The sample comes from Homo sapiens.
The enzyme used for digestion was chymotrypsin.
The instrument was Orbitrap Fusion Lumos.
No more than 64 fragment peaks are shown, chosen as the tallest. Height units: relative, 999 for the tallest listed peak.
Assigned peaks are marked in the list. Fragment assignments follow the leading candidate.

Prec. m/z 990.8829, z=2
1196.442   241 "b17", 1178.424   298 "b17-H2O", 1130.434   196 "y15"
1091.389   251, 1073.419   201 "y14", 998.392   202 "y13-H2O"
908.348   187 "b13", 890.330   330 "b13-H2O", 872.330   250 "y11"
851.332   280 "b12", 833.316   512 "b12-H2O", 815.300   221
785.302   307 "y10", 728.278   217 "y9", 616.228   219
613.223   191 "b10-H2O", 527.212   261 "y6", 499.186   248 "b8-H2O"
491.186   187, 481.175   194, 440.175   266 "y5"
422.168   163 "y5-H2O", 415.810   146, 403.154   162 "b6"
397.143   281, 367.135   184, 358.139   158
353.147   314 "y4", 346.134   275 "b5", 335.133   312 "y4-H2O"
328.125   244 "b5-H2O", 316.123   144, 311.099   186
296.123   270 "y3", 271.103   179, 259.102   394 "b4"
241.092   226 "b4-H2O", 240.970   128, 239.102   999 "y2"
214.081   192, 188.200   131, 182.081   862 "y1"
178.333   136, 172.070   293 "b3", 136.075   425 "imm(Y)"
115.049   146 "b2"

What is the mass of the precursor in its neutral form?
By the relation M = (m/z − 1.00728) × 2, M is 1979.751 Da.

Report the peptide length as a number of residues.
Peptide length = 27 residues.

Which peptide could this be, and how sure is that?
GGGSSGGGGGGYGGGSSGGGSSSGGGY [almost certain]

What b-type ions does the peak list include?
b2, b3, b4, b5, b6, b12, b13 and b17.

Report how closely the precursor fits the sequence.
Taking 990.8812 as the calculated m/z, the error equals +1.8 ppm.

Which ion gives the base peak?
At m/z 239.102 the ion is y2, which denotes the last 2 residues (GY), charge 1+.